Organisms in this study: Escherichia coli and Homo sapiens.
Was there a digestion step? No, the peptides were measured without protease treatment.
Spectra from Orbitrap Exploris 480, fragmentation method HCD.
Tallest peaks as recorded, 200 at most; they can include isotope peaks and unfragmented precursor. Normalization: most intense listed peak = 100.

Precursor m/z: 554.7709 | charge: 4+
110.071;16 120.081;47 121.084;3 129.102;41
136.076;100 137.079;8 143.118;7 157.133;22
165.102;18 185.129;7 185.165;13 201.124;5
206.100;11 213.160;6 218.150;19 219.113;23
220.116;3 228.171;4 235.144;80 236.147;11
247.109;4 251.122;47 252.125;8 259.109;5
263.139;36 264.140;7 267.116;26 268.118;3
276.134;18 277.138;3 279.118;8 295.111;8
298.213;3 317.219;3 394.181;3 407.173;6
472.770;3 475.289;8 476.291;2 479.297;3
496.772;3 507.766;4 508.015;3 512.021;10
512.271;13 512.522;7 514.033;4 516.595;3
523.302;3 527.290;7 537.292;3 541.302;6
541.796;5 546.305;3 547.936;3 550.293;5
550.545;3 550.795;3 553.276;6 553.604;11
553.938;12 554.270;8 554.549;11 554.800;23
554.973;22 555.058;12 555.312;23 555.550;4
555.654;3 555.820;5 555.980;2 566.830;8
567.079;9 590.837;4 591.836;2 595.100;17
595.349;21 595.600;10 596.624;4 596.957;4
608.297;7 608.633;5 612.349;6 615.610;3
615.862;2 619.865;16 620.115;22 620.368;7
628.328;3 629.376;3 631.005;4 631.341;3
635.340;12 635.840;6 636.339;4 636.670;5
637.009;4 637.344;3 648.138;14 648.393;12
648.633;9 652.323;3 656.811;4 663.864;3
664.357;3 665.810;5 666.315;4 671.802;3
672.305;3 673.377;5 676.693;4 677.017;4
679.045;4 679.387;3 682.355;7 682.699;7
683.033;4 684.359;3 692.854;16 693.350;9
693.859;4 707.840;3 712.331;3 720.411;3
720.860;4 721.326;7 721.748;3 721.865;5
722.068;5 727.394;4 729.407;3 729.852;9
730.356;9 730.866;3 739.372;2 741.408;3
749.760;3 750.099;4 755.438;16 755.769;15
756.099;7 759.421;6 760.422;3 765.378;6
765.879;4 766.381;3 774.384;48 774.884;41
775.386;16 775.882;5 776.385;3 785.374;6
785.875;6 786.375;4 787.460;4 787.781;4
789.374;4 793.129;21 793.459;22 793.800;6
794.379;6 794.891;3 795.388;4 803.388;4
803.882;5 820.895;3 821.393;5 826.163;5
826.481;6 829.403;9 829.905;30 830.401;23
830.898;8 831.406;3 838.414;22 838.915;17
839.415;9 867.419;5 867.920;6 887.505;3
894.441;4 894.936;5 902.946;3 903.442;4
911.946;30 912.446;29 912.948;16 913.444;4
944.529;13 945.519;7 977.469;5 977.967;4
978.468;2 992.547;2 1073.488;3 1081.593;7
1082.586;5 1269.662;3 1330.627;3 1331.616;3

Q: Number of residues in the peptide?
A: A total of 19 residues.

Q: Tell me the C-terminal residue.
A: Alanine, symbol A.

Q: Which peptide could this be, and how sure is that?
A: VYMFQYDSTHGKFHGTVKA, high

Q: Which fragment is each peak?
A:
218.150: y2
317.219: y3
475.289: y5
612.349: y6
759.421: y7
887.505: y8
944.529: y9
472.770: y9++
1081.593: y10
541.302: y10++
1269.662: y12
635.340: y12++
692.854: y13++
774.384: y14++
516.595: y14+++
838.414: y15++
911.946: y16++
608.297: y16+++
977.469: y17++
263.139: b2
394.181: b3
201.124: y2-NH3
741.408: y7-H2O
765.378: y14-H2O++
829.403: y15-H2O++
829.905: y15-NH3++
902.946: y16-H2O++
903.442: y16-NH3++
235.144: a2
228.171: internal VK
251.122: internal MF-CO
267.116: internal YM-CO
276.134: internal FQ
279.118: internal MF
295.111: internal YM
407.173: internal MFQ
110.071: imm. H
120.081: imm. F
136.076: imm. Y
121.084: imm. F isotope
137.079: imm. Y isotope
236.147: a2 isotope
252.125: internal MF-CO isotope
264.140: b2 isotope
268.118: internal YM-CO isotope
277.138: internal FQ isotope
476.291: y5 isotope
608.633: y16+++ isotope
635.840: y12++ isotope
636.339: y12++ 2nd isotope
693.350: y13++ isotope
760.422: y7 isotope
765.879: y14-H2O++ isotope
766.381: y14-H2O++ 2nd isotope
774.884: y14++ isotope
775.386: y14++ 2nd isotope
775.882: y14++ 3rd isotope
830.401: y15-NH3++ isotope
830.898: y15-NH3++ 2nd isotope
831.406: y15-NH3++ 3rd isotope
838.915: y15++ isotope
839.415: y15++ 2nd isotope
912.446: y16++ isotope
912.948: y16++ 2nd isotope
913.444: y16++ 3rd isotope
977.967: y17++ isotope
978.468: y17++ 2nd isotope
1082.586: y10 isotope

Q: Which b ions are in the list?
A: b2 and b3.

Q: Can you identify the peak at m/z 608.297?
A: The peak at m/z 608.297 is assigned to y16+++, which represents the last 16 residues (FQYDSTHGKFHGTVKA), charge 3+.